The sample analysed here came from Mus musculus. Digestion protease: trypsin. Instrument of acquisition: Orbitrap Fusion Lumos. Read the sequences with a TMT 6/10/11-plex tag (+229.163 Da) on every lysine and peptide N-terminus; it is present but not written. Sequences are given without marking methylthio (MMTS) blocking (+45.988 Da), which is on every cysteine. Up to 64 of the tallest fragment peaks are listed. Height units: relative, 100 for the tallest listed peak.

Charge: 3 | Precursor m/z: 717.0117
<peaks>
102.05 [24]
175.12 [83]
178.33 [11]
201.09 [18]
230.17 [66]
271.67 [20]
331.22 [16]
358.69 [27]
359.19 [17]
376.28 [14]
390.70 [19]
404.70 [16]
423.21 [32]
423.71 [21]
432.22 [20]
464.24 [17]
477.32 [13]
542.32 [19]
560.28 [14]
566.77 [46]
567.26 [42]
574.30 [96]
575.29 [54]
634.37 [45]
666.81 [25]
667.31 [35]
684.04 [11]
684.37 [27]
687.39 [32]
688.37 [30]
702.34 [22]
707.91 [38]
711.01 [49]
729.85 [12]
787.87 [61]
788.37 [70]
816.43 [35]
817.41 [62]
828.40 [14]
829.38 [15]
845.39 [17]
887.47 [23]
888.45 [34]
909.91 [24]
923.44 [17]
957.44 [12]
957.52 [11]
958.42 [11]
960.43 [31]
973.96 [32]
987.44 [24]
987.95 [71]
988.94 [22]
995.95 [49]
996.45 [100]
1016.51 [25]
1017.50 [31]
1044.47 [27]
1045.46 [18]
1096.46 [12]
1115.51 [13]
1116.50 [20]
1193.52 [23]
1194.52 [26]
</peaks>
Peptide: TQ(+0.98)DIEAEASEERQQER (fairly high)
Mods: deamidation on Q2 | Share of listed intensity explained: 48% | Bond coverage: 13 of 15 | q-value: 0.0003 | Protein's organism: Mus musculus | Residues whose order the peaks leave open: A8-E10
Peaks accounted for:
102.05	immonium E
175.12	y_1
230.17	intact tag
331.22	b_1
358.69	y_5++
423.21	y_6++
432.22	y_3
560.28	y_4
566.77	y_9++
575.29	b_3
666.81	y_11++
688.37	b_4
711.01	prec-H2O+++
787.87	y_13++
788.37	y_13++ isotope
817.41	b_5
828.40	y_6-NH3
845.39	y_14++
888.45	b_6
909.91	y_15++
923.44	b_14++
957.44	y_7-NH3
987.95	b_15++
1017.50	b_7
1044.47	y_8-NH3
1115.51	y_9-NH3